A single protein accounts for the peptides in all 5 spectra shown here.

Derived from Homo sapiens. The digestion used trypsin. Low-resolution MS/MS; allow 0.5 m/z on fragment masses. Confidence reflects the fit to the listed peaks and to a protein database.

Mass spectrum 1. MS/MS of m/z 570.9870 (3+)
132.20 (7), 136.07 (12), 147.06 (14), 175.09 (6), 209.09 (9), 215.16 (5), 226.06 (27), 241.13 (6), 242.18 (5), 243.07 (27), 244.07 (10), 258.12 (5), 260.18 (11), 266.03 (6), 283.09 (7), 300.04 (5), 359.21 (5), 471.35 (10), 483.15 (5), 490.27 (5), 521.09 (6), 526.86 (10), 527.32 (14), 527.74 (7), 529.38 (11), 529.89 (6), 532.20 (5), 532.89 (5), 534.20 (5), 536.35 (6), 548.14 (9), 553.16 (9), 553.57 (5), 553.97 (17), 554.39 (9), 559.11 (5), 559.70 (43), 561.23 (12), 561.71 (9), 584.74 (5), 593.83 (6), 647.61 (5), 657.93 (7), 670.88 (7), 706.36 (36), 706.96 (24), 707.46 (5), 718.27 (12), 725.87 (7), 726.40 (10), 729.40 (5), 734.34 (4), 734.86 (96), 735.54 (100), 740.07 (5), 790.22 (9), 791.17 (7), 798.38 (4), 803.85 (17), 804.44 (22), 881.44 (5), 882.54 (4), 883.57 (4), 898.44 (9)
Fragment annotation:
* 147.06 = y1 +K
* 260.18 = y2 +L
* 359.21 = y3 +V
* 529.38 = y9^2
* 593.83 = y10^2 +E
* 657.93 = y11^2 +Q
* 706.36 = y12^2 +P
* 734.86 = y13^2 +G
* 243.07 = b2 +NQ
* 300.04 = b3 +G
* 548.14 = b10^2
* 226.06 = b2-NH3
* 283.09 = b3-NH3
* 215.16 = a2
* 471.35 = y12^3 or y4-NH3
Possible identities:
  NQGPQESVVRKEVLK, 0.99

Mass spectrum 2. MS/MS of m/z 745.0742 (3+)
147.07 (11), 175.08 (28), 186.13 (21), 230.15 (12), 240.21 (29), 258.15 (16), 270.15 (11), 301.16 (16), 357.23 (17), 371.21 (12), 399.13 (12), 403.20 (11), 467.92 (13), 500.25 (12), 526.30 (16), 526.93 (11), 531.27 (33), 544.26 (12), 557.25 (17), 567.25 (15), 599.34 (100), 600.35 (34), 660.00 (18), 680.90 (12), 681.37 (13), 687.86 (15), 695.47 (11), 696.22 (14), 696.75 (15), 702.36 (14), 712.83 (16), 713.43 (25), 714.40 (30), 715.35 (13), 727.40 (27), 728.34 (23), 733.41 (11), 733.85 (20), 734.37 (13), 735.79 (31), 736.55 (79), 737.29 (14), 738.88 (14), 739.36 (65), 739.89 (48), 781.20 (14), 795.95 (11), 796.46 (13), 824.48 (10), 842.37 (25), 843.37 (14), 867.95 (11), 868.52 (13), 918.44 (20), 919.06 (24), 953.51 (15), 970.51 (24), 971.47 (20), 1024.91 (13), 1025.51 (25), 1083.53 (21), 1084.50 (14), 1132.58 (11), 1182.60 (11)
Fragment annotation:
* 175.08 = y1 +R
* 599.34 = y5
* 714.40 = y6 +D
* 842.37 = y7 +Q
* 970.51 = y8 +Q
* 1083.53 = y9 +L
* 1182.60 = y10 +V
* 702.36 = y18^3
* 258.15 = b2 +EK
* 357.23 = b3 +V
* 824.48 = b7
* 526.30 = b9^2 +KV
* 796.46 = a7
* 739.36 = prec-H2O^3
* 600.35 = y5 13C
* 715.35 = y6 13C
* 843.37 = y7 13C
* 1084.50 = y9 13C
Possible identities:
  EKVTHTQKVVLQQDPQQAR, 0.99

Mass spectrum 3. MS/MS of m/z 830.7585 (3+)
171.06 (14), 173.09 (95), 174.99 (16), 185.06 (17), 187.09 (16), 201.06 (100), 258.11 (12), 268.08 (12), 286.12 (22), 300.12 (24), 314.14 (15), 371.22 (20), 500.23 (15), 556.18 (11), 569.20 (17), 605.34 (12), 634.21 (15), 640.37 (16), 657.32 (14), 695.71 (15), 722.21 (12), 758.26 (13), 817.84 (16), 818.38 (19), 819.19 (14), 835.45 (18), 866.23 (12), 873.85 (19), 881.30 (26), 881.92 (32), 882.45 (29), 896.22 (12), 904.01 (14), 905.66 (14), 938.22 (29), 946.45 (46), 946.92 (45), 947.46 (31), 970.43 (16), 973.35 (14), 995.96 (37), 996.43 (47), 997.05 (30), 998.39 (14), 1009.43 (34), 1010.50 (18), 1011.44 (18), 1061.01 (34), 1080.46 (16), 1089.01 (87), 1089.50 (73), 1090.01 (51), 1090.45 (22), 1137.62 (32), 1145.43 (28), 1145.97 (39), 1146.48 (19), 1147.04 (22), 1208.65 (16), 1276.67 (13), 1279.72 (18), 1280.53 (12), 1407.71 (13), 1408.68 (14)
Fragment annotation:
* 174.99 = y1 +R
* 634.21 = y6
* 881.30 = y8 +C[Carbamidomethyl]S
* 1009.43 = y9 +Q
* 1137.62 = y10 +K
* 1208.65 = y11 +A
* 1279.72 = y12 +A
* 640.37 = y12^2
* 1407.71 = y13 +Q
* 818.38 = y15^2 +NL
* 881.92 = y16^2 +Q
* 946.45 = y17^2 +E
* 996.43 = y18^2 +V
* 1061.01 = y19^2 +E
* 1089.01 = y20^2 +G
* 1145.97 = y21^2 +L
* 201.06 = b2 +SL
* 314.14 = b3 +L
* 371.22 = b4 +G
* 500.23 = b5 +E
* 970.43 = b9
* 173.09 = a2
* 286.12 = a3
* 1010.50 = y9 13C
* 1280.53 = y12 13C
Possible identities:
  SLLGEVEQNLQAAKQC[Carbamidomethyl]SSTLASR, 0.99

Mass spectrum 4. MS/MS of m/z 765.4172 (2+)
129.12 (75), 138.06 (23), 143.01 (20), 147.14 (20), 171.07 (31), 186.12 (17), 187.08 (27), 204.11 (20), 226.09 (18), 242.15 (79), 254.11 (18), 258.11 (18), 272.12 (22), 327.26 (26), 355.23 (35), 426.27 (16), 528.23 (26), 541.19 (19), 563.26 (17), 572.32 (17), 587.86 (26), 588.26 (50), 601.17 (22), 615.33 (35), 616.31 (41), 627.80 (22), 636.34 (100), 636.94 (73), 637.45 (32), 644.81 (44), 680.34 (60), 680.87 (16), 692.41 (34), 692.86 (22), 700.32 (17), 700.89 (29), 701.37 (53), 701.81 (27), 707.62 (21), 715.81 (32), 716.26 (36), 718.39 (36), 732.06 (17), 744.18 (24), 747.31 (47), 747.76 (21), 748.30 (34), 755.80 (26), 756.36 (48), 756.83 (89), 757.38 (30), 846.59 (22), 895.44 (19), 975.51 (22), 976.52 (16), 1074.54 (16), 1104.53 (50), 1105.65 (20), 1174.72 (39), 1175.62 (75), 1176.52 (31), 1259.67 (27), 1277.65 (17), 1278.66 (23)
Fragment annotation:
* 147.14 = y1 +K
* 718.39 = y6
* 846.59 = y7 +K
* 975.51 = y8 +E
* 1104.53 = y9 +E
* 1175.62 = y10 +A
* 588.26 = y10^2
* 644.81 = y11^2 +L
* 680.34 = y12^2 +A
* 715.81 = y13^2 +A
* 171.07 = b2 +VA
* 242.15 = b3 +A
* 355.23 = b4 +L
* 426.27 = b5 +A
* 627.80 = b12^2
* 692.41 = b13^2 +E
* 129.12 = y1-H2O
* 258.11 = y2-H2O
* 700.32 = y6-H2O
* 701.37 = y6-NH3
* 143.01 = a2
* 327.26 = a4
* 756.36 = prec-H2O^2
* 976.52 = y8 13C
* 1105.65 = y9 13C
* 1176.52 = y10 13C
Possible identities:
  VAALAEEKSRAQEK, 0.99

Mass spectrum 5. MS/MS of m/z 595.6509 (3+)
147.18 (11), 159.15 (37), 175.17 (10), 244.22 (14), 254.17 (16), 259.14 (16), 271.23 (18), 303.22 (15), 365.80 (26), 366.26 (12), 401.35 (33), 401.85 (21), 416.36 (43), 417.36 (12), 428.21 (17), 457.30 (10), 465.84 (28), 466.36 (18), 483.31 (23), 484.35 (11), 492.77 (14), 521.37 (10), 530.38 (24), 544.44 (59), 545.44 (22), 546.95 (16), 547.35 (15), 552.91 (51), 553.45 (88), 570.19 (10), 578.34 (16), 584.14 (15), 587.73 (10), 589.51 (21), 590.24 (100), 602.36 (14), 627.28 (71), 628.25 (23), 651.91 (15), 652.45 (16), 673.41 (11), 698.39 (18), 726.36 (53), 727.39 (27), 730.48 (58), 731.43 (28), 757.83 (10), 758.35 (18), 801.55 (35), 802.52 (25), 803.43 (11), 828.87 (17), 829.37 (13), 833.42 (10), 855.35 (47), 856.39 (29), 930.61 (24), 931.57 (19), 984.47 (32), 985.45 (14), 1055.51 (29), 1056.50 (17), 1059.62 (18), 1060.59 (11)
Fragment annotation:
* 147.18 = y1 +K
* 303.22 = y2 +R
* 416.36 = y3 +I
* 544.44 = y4 +K
* 730.48 = y5 +W
* 365.80 = y5^2
* 801.55 = y6 +A
* 401.35 = y6^2
* 930.61 = y7 +E
* 465.84 = y7^2
* 1059.62 = y8 +E
* 530.38 = y8^2
* 651.91 = y11^2 +SGV
* 271.23 = b2 +NR
* 483.31 = b4 +PD
* 627.28 = b6 +SG
* 726.36 = b7 +V
* 855.35 = b8 +E
* 428.21 = b8^2
* 984.47 = b9 +E
* 492.77 = b9^2
* 1055.51 = b10 +A
* 254.17 = b2-NH3
* 159.15 = immonium W
* 417.36 = y3 13C
* 545.44 = y4 13C
* 628.25 = b6 13C
* 727.39 = b7 13C
* 731.43 = y5 13C
* 856.39 = b8 13C
* 985.45 = b9 13C
* 1056.50 = b10 13C
* 1060.59 = y8 13C
Possible identities:
  NRPDSGVEEAWKIRK, 0.99

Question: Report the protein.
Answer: Periplakin (PPL, O60437).